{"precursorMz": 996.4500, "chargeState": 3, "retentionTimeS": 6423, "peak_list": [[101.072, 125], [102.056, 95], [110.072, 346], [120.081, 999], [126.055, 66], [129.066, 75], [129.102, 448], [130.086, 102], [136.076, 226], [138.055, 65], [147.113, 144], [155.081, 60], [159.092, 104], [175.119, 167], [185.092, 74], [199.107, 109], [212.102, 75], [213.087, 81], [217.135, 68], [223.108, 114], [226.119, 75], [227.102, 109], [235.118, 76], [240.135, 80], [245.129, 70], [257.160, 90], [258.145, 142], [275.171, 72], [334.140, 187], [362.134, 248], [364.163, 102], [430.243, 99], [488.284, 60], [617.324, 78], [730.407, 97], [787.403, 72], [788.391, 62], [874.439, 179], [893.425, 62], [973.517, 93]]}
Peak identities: y_1 175.119, y_4 430.243, y_8 787.403, y_9 874.439, y_10 973.517, b_2 185.092, imm E 102.056, imm F 120.081, imm W 159.092
Assignment: SPGSGNARPN[+0.9840]NPDWGTFEEVSGNVSPGTR [outside chance]; else SPGSGNARPNN[+0.9840]PDWGTFEEVSGNVSPGTR [outside chance]; else SPGSGN[+0.9840]ARPNNPDWGTFEEVSGNVSPGTR [outside chance]
The peaks do not settle the modification site.
Precursor neutral mass: 2986.328 Da

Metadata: The sample is from Homo sapiens. Sample conditions: material: peripheral blood mononuclear cells; treatment: inflammatory stimulation; extract: nuclear proteins; method: Q Exactive LC-MS/MS. The peptide ions were fragmented by HCD.